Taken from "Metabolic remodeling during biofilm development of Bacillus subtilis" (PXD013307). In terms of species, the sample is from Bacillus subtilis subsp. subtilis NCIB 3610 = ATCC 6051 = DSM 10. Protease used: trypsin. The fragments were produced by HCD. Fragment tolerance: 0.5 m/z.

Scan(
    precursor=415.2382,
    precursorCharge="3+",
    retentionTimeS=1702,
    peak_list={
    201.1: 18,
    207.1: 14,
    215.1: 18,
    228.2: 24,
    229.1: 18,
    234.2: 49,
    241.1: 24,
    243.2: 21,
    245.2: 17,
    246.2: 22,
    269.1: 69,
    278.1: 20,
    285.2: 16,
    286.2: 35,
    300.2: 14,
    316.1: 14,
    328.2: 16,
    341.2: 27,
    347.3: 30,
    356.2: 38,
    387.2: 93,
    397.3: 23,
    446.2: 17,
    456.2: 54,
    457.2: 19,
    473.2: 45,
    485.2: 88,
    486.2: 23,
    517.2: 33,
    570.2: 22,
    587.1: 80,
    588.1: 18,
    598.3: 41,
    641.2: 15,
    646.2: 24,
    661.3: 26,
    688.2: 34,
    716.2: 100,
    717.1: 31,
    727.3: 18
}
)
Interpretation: RQAELEAVISK
Estimated confidence: 99%
Lower-ranked matches: none in contention
Modifications: none
Chemical formula: C53H94N16O18
Error: -0.3 ppm
Cleavages seen: 8 of 10
Source protein: Manganese-dependent inorganic pyrophosphatase (ppaC, P37487)
Protein positions: 230-240
Organism: Bacillus subtilis
Order taken from the database: R1-Q2, S10-K11
What each peak is:
m/z 234.2: y2
m/z 243.2: b4^2
m/z 285.2: b2
m/z 328.2: a3
m/z 347.3: y3
m/z 356.2: b3
m/z 446.2: y4
m/z 485.2: b4
m/z 486.2: b4 isotope
m/z 517.2: y5
m/z 598.3: b5
m/z 646.2: y6
m/z 727.3: b6